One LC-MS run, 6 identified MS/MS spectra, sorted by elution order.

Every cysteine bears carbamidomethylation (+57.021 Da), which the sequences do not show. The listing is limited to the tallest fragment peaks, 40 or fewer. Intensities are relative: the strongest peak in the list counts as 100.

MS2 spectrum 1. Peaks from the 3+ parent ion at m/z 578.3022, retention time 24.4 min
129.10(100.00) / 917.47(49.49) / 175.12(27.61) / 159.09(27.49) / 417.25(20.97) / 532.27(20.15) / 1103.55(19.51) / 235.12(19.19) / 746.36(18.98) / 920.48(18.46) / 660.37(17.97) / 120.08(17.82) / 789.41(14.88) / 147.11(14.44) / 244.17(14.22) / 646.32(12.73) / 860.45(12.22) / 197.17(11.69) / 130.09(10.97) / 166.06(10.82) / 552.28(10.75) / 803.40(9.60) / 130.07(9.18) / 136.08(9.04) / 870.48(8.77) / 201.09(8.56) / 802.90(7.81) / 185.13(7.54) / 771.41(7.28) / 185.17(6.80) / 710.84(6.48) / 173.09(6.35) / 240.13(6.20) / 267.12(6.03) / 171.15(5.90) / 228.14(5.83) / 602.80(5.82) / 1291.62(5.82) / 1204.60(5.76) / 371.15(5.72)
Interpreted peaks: {"159.09": "W immonium", "173.09": "int AE-CO", "175.12": "y1", "185.13": "int LA", "201.09": "int AE", "417.25": "y3", "532.27": "y4", "552.28": "y9^2", "602.80": "y10^2", "646.32": "y11^2", "660.37": "y5", "710.84": "y12^2", "746.36": "y13^2", "771.41": "y6-H2O", "789.41": "y6", "802.90": "y14^2", "803.40": "y14^2 13C", "860.45": "y7", "917.47": "y8", "1103.55": "y9", "1204.60": "y10", "1291.62": "y11"}
Best hit: KLAESTWGAEKDIER - 0.99
Modified residues: none | Calculated monoisotopic mass: 1731.8792 Da | Intensity explained: 54% | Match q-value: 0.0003 | Organism: Trichuris suis | Neutral mass: 1731.885 Da

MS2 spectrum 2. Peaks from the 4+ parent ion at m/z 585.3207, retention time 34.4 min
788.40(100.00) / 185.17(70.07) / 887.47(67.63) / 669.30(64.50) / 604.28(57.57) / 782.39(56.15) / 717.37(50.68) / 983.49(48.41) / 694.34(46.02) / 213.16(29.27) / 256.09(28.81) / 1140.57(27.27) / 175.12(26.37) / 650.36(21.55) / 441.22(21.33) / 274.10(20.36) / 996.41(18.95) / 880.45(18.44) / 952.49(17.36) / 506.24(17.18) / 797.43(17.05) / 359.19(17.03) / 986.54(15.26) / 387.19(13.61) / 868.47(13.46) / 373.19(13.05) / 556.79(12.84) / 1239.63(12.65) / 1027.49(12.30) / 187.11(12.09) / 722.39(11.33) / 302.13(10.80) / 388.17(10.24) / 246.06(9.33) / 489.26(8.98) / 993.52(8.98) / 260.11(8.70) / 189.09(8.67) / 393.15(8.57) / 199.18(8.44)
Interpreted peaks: {"175.12": "y1", "185.17": "a2", "213.16": "b2", "359.19": "y5^2", "441.22": "y3", "604.28": "y4", "717.37": "y5", "788.40": "y6", "887.47": "y7", "986.54": "y8"}
Best hit: VLIDSLHGVTGPYVVAIYHER - 0.90
Modified residues: none | Calculated monoisotopic mass: 2337.2481 Da | Intensity explained: 44% | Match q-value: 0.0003 | Neutral mass: 2337.254 Da
Likely interfering peptide: SVDAFTNFIR (2+, m/z 585.30): b2 187.11, b3 302.13, y5 650.36, y6 797.43, y7 868.47, y8 983.49

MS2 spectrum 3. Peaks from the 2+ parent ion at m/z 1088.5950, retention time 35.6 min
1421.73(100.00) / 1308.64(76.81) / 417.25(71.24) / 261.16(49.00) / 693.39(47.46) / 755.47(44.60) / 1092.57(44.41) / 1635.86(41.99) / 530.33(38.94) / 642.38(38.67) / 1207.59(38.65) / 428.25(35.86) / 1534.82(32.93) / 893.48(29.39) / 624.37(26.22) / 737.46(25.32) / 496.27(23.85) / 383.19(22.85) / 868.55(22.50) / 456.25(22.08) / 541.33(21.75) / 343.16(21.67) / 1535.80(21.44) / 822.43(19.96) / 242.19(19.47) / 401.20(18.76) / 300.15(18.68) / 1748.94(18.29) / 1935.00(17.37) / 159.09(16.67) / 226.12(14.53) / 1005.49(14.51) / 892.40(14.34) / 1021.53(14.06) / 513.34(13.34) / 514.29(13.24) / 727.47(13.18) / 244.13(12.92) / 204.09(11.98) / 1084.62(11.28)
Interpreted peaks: {"242.19": "b2", "244.13": "y2-NH3", "261.16": "y2", "300.15": "int GEL", "401.20": "int GELT", "417.25": "y4", "428.25": "b4", "513.34": "a5", "530.33": "y5", "541.33": "b5", "624.37": "b6-H2O", "642.38": "b6", "693.39": "y6", "727.47": "a7", "737.46": "b7-H2O", "755.47": "b7", "822.43": "y7", "868.55": "b8", "893.48": "y8", "1021.53": "y9", "1084.62": "b10", "1092.57": "y10", "1207.59": "y11", "1308.64": "y12", "1421.73": "y13", "1534.82": "y14", "1635.86": "y15", "1748.94": "y16", "1935.00": "y18"}
Best hit: LKGELTILTDAQAEYLGVNK - 0.99
Modified residues: none | Calculated monoisotopic mass: 2175.1787 Da | Intensity explained: 83% | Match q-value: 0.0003 | Organism: Trichuris suis | Neutral mass: 2175.175 Da

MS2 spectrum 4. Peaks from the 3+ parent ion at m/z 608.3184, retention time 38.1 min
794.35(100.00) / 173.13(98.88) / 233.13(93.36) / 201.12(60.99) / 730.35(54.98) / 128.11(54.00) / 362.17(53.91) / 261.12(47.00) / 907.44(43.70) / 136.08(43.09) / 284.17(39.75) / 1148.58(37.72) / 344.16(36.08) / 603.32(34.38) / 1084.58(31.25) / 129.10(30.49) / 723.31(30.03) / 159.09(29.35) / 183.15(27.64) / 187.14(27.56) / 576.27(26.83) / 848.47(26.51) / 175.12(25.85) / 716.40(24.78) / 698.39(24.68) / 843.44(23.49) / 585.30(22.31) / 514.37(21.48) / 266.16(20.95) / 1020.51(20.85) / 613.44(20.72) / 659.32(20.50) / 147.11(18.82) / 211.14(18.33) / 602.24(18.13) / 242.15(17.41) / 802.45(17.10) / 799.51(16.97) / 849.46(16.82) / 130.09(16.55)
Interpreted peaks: {"129.10": "y1-H2O", "130.09": "y1-NH3", "136.08": "Y immonium", "147.11": "y1", "173.13": "a2", "201.12": "b2", "242.15": "int LGA", "266.16": "y2-H2O", "284.17": "y2", "344.16": "int TPY-H2O", "362.17": "int TPY", "576.27": "y4", "659.32": "y5-CH4SO", "723.31": "y5", "730.35": "y6-CH4SO", "794.35": "y6", "843.44": "y7-CH4SO", "907.44": "y7", "1020.51": "y8", "1084.58": "y10-CH4SO", "1148.58": "y10"}
Best hit: VTPYTLGALIAM[Oxidation]YEHK - 0.99
Modified residues: oxidation on M12 | Calculated monoisotopic mass: 1821.9335 Da | Intensity explained: 59% | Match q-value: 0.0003 | Organism: Trichuris suis | Neutral mass: 1821.933 Da

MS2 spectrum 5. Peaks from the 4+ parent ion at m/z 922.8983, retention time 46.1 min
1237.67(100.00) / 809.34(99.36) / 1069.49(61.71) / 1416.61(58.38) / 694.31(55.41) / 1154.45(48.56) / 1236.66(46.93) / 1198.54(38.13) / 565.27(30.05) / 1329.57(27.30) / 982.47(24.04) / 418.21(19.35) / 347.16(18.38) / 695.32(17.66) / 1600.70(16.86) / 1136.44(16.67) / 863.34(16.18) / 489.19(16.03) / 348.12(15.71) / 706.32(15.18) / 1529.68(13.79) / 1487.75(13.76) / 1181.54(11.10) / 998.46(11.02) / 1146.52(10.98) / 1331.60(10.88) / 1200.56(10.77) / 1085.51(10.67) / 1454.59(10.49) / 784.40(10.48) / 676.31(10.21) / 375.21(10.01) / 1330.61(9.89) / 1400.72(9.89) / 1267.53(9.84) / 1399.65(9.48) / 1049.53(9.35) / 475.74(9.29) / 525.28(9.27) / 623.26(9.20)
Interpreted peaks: {"348.12": "int SME", "418.21": "y3", "565.27": "y4", "623.26": "b6", "676.31": "y5-H2O", "694.31": "y5", "809.34": "y6", "863.34": "b8-H2O", "1069.49": "y8", "1136.44": "b11-H2O", "1154.45": "b11", "1198.54": "y9", "1267.53": "b12", "1329.57": "y10", "1416.61": "y11", "1529.68": "y12", "1600.70": "y13"}
Best hit: YSGTVDEEGTDIEGFADSSQAISMEFLDEFNER - 0.90
Modified residues: none | Calculated monoisotopic mass: 3687.5683 Da | Intensity explained: 57% | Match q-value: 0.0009 | Neutral mass: 3687.564 Da

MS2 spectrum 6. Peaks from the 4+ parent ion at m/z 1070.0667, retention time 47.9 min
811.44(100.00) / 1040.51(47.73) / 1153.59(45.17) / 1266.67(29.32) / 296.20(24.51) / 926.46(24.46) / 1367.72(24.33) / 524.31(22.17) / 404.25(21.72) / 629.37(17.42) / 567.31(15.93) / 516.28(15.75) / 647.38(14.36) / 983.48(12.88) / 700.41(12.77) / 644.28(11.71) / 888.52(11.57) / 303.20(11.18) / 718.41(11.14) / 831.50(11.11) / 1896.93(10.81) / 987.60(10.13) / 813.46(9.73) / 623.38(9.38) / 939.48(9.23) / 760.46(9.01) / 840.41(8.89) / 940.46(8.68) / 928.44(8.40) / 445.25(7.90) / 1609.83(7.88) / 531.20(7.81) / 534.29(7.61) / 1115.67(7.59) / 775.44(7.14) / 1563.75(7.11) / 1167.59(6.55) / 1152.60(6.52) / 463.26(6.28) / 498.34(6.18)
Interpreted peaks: {"296.20": "b3-H2O", "303.20": "y3", "404.25": "y4", "463.26": "int SLYV", "524.31": "int PVVLD", "531.20": "int PSWC", "567.31": "y5", "623.38": "int PVVLDV", "629.37": "b6-H2O", "644.28": "int PSWCL", "647.38": "b6", "760.46": "b7", "811.44": "y7", "831.50": "b8", "888.52": "b9", "926.46": "y8", "940.46": "y17-NH3^2", "987.60": "b10", "1040.51": "y9", "1153.59": "y10", "1266.67": "y11", "1367.72": "y12", "1609.83": "y14", "1896.93": "y17"}
Best hit: LSLYVALAGVQPSWCLPVVLDVGTENQTLLNDPFYTGVK - 0.90
Modified residues: only the fixed ones | Calculated monoisotopic mass: 4276.2130 Da | Intensity explained: 78% | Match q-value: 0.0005 | Organism: Trichuris suis | Neutral mass: 4276.238 Da

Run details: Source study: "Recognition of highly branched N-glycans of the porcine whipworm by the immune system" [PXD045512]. This one is from Trichuris suis. SDS-PAGE band excised, reduced, alkylated, in-gel trypsin digestion; nano-LC on Acclaim PepMap C18 (25 cm) with acetonitrile/formic acid gradient; Q Exactive HF Orbitrap, positive mode, top-10 HCD data-dependent acquisition. The enzyme used for digestion was trypsin.